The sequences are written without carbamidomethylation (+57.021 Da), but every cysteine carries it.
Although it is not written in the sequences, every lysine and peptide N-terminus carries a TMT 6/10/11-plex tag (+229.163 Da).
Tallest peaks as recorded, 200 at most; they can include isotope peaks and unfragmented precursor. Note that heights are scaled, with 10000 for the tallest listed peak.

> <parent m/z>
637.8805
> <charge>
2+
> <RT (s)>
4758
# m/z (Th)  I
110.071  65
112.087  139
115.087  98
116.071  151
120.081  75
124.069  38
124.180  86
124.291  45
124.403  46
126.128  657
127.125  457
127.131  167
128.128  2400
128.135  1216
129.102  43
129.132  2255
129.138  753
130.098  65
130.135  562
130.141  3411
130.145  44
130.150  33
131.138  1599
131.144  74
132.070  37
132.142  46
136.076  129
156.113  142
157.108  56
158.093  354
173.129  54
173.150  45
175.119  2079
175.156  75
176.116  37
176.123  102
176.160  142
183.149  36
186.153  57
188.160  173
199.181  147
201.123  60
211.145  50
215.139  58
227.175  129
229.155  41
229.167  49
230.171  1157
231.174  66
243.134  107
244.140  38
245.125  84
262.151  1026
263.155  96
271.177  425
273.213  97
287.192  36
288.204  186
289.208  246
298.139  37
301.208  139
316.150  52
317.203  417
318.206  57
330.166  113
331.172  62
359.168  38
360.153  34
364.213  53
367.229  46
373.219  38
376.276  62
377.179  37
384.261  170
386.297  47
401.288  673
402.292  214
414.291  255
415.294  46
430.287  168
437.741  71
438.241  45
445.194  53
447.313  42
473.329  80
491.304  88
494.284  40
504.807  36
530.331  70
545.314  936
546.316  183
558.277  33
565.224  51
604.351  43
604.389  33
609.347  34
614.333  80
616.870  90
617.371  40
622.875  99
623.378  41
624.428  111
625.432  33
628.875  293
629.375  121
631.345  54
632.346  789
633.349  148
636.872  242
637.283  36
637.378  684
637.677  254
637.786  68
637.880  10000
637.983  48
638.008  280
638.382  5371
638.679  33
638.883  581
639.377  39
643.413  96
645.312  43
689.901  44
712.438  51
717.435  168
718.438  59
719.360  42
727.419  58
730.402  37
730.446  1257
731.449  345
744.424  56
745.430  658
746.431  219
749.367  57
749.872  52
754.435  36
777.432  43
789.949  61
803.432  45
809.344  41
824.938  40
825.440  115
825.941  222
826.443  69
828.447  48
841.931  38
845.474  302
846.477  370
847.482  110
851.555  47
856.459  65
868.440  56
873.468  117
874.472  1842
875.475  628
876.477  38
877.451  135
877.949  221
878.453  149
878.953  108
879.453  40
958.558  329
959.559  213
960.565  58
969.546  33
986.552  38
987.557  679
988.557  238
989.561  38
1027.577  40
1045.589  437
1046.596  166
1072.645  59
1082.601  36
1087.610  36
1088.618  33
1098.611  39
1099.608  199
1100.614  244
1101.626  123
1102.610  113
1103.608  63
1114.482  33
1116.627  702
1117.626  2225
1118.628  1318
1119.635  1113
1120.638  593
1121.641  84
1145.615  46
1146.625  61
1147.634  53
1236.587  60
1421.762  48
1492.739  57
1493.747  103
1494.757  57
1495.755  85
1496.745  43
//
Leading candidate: SLDSLELLR - 0.99
Monoisotopic mass: 1273.7445 Da
Error: +1.6 ppm
Explained intensity: 74%
Cleavages seen: 8 of 8
Protein match: WYL domain-containing protein (Synpcc7942_2278, Q31KW1)
Protein positions: 558-566
Organism: Synechococcus elongatus
Annotation: 175.119 y1 | 288.204 y2 | 401.288 y3 | 530.331 y4 | 643.413 y5 | 730.446 y6 | 845.474 y7 | 958.558 y8 | 317.203 b1 | 430.287 b2 | 545.314 b3 | 632.346 b4 | 745.430 b5 | 874.472 b6 | 987.557 b7 | 157.108 y1-H2O | 158.093 y1-NH3 | 271.177 y2-NH3 | 384.261 y3-NH3 | 712.438 y6-H2O | 828.447 y7-NH3 | 614.333 b4-H2O | 727.419 b5-H2O | 856.459 b6-H2O | 969.546 b7-H2O | 289.208 a1 | 604.351 a4 | 717.435 a5 | 846.477 a6 | 959.559 a7 | 628.875 p-H2O++ | 637.880 p++ | 173.129 internal-SL-CO | 199.181 internal-LL-CO | 201.123 internal-SL | 215.139 internal-LE-CO | 227.175 internal-LL | 243.134 internal-LE | 298.139 internal-LDS-H2O | 316.150 internal-LDS | 330.166 internal-SLE | 445.194 internal-DSLE | 112.087 Imm-R-NH3 | 230.171 cleaved tag | 126.128 reporter ion | 127.125 reporter ion | 127.131 reporter ion | 128.128 reporter ion | 128.135 reporter ion | 129.132 reporter ion | 129.138 reporter ion | 130.135 reporter ion | 130.141 reporter ion | 130.145 reporter ion | 131.138 reporter ion | 131.144 reporter ion | 132.142 reporter ion 13C | 176.123 y1 13C | 231.174 cleaved tag 13C | 244.140 internal-LE 13C | 318.206 b1 13C | 402.292 y3 13C | 546.316 b3 13C | 629.375 p-H2O++ 13C | 633.349 b4 13C | 638.382 p++ 13C | 638.883 p++ 13C2 | 639.377 p++ 13C3 | 718.438 a5 13C | 731.449 y6 13C | 746.431 b5 13C | 847.482 a6 13C | 875.475 b6 13C | 876.477 b6 13C2 | 960.565 a7 13C | 988.557 b7 13C | 989.561 b7 13C2

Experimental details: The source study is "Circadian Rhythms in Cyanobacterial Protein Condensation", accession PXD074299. Derived from Synechococcus elongatus PCC 7942 = FACHB-805. Enzymatic digestion was performed using trypsin. Instrument = Orbitrap Fusion Lumos; fragmentation = HCD.